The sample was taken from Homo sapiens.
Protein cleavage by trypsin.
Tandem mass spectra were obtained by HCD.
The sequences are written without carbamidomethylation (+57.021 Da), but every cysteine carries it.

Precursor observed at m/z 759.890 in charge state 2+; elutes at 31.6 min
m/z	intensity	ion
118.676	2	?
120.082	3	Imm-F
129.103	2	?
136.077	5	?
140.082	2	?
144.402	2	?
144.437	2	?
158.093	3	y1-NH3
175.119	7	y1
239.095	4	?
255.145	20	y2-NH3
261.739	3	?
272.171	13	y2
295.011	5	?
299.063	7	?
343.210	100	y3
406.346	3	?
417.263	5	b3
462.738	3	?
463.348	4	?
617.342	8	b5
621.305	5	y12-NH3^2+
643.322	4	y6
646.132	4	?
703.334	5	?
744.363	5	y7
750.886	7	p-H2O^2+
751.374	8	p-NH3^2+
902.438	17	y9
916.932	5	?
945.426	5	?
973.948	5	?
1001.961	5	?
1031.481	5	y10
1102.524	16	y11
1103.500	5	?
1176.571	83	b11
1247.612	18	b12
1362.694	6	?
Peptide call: IFRAEASTGQDAPR (0.99)
Theoretical neutral mass: 1517.7587 Da
Matched intensity: 79%
Bonds covered: 8 of 13
Protein match: Uncharacterized protein C19orf44 (C19orf44, Q9H6X5)
Organism: Homo sapiens
Measured neutral mass: 1517.765 Da
Stretches of unproven order: I1-R3, A6-S7, G9-D11